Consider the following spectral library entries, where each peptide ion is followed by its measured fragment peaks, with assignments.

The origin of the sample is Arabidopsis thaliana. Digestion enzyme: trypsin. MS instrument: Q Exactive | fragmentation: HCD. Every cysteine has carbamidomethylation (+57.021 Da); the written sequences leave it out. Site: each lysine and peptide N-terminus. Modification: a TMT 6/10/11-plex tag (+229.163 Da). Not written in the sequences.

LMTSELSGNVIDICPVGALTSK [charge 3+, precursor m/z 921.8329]
133.042|25 (Imm-C(cam))
169.132|45
226.720|92
230.169|48 (whole tag)
254.148|24 (int PVG)
259.102|35 (int SGN)
325.187|25 (int PVGA)
343.253|16 (b1)
357.157|25 (int CPV)
376.274|43 (y1)
452.754|19
463.306|56 (y2)
474.294|17 (b2)
496.270|16
496.771|19
516.274|14
564.356|93 (y3)
575.339|18 (b3)
631.331|48
631.834|59
662.372|19 (b4)
677.435|55 (y4)
748.475|27 (y5)
791.412|99 (b5)
805.494|83 (y6)
904.500|63 (b6)
905.500|73
931.507|19
991.537|27 (b7)
992.531|29 (b7 isotope)
1001.615|100 (y8)
1048.556|16 (b8)
1049.557|23
1161.644|32 (y9)
1162.612|81
1163.608|84
1261.662|14 (b10)
1262.657|25
1489.781|14 (b12)
1490.787|29
Match confidence: high, 99%

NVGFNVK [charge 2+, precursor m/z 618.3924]
110.074|28
120.084|5 (Imm-F)
136.079|8
173.153|6
175.123|9
175.161|7
188.164|8
226.708|22
226.739|7
230.175|100 (whole tag)
248.186|35
316.226|11 (a1)
344.221|37 (b1)
345.205|9
376.284|57 (y1)
415.297|16 (a2)
443.291|16 (b2)
475.353|12 (y2)
489.372|6
500.317|11 (b3)
586.883|8
589.402|13 (y3)
601.363|6
609.880|15 (parent-NH3++)
647.390|10 (b4)
736.467|7 (y4)
761.428|26 (b5)
793.493|26 (y5)
794.508|9 (y5 isotope)
860.504|12 (b6)
878.508|6
892.562|10 (y6)
1006.616|12
1060.645|6
1061.634|9
1063.637|8
1077.661|22
1078.648|47
1080.654|35
1081.643|25
Match confidence: high, 99%

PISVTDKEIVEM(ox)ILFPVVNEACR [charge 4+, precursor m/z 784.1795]
120.080|35 (Imm-F)
136.075|10
159.092|8
169.133|25 (int PV-CO)
197.129|19 (int PV)
226.720|89
230.170|16 (whole tag)
277.084|12 (int EM(ox))
416.237|11
443.935|9
472.736|18 (y8++)
600.373|14 (b7++)
626.411|10 (b4)
649.273|15 (y5)
664.393|9
664.894|45 (b8++)
665.394|49 (b8++ isotope)
707.442|15
713.401|21
721.434|69 (b9++)
727.467|16 (b5)
748.340|27 (y6)
756.446|12
770.968|39 (b10++)
821.498|8
834.986|8
835.489|90 (b11++)
842.473|9 (b6)
847.412|16 (y7)
877.002|35
909.007|62 (b12++)
919.553|13
933.547|14
944.456|100 (y8)
965.550|14 (b13++)
966.052|20 (b13++ isotope)
1022.594|8
1091.518|36 (y9)
1092.539|17 (y9 isotope)
1204.614|8 (y10)
Match confidence: high, 99%

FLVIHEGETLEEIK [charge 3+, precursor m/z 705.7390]
110.071|100 (Imm-H)
120.080|8 (Imm-F)
136.075|8
226.720|16
230.169|46 (whole tag)
248.180|12
267.108|6 (int HE)
343.252|11
376.274|46 (y1)
414.287|12
420.268|16 (b5++)
484.790|15 (b6++)
489.358|20 (y2)
490.315|21 (b2)
513.302|12 (b7++)
527.373|7
577.821|16 (b8++)
585.411|6
586.410|29
589.389|56 (b3)
618.399|15 (y3)
619.346|12 (b9-H2O++)
619.839|14 (b9-H2O++ isotope)
628.344|8 (b9++)
685.482|13
702.472|65 (b4)
707.457|82
728.426|9
729.430|37 (y4-H2O)
747.442|23 (y4)
828.498|14
839.539|6
860.528|10 (y5)
887.543|7
961.571|9 (y6)
1071.651|6
1147.636|8 (y8)
1255.770|7
1256.772|10
1258.766|6
Match confidence: high, 99%

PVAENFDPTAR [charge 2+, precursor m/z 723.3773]
110.071|3
112.086|2 (Imm-R-NH3)
116.071|2
120.080|3 (Imm-F)
158.092|3 (y1-NH3)
171.112|2 (int VA)
173.148|2
175.118|17 (y1)
175.156|2
176.158|2
188.159|4
226.714|15
229.129|2 (y2-NH3)
230.169|36 (whole tag)
246.155|2 (y2)
248.180|7
252.134|2
376.275|3
398.294|8 (a2)
400.229|3
426.298|9
427.226|9 (y4-NH3)
444.254|100 (y4)
458.280|2
473.327|10
497.328|8 (b3)
626.369|8 (b4)
690.887|2
740.412|10 (b5)
820.396|2 (y7)
859.489|2 (a6)
887.483|3 (b6)
972.523|3
985.492|3
1002.504|38 (b7)
1020.468|4 (y9)
1216.592|6
1271.609|2
1287.643|5
1288.642|11
Match confidence: high, 99%